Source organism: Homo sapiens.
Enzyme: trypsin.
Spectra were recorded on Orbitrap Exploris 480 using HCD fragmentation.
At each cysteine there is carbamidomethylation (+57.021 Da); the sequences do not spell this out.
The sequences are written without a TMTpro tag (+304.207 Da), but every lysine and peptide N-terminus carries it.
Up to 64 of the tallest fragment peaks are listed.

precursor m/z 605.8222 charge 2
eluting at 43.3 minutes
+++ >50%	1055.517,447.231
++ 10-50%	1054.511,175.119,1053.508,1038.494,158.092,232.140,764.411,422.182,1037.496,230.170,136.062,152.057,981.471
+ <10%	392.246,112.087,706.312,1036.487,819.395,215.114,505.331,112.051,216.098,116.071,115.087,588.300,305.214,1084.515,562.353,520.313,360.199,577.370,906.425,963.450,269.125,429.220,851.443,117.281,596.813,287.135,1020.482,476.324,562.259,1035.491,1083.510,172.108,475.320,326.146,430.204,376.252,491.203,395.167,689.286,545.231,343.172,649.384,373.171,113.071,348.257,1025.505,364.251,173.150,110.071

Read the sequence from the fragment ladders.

Neutral precursor mass: 1209.630 Da, from m/z 605.8222 at charge 2+.

In the y series, reading runs from the C-terminus and begins at water plus a proton (19.018):
y1 175.119: +156.101 = R
y2 232.140: +57.021 = G
y3 360.199: +128.059 = Q
y4 447.231: +87.032 = S
y5 562.259: +115.028 = D
y7 706.312: +144.053 = perhaps G + S (order unknown)
y8 819.395: +113.083 = L/I
What remains between the final y ion and the whole peptide (MH+)? 391.24 = S with the terminal +304.21

b ladder (N-terminus first), start = proton (1.007):
b1 392.246: +391.239 = S with the terminal +304.21
b2 505.331: +113.085 = L/I
b3 562.353: +57.022 = G
b4 649.384: +87.031 = S
b5 764.411: +115.027 = D
b6 851.443: +87.032 = S
What remains between the final b ion and the whole peptide (MH+, less water)? 341.18 = a stretch that the mass alone does not identify

Match: SIGSDSQGR, calculated mass 1209.627 Da. The steps do not tell L from I, so the letters chosen there are not shown by the ladders.

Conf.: almost certain, 99%
Peak identities:
immonium R-NH3	112.087
y1-NH3	158.092
y1	175.119
y2-NH3	215.114
y2	232.140
intact tag	305.214
y3-NH3	343.172
y3	360.199
a1	364.251
IGSD internal	373.171
b1	392.246
y4-H2O	429.220
y4-NH3	430.204
y4	447.231
b2	505.331
y5-NH3	545.231
y5	562.259
b3	562.353
precursor-H2O++	596.813
b4	649.384
y7-NH3	689.286
y7	706.312
b5	764.411
y8	819.395
b6	851.443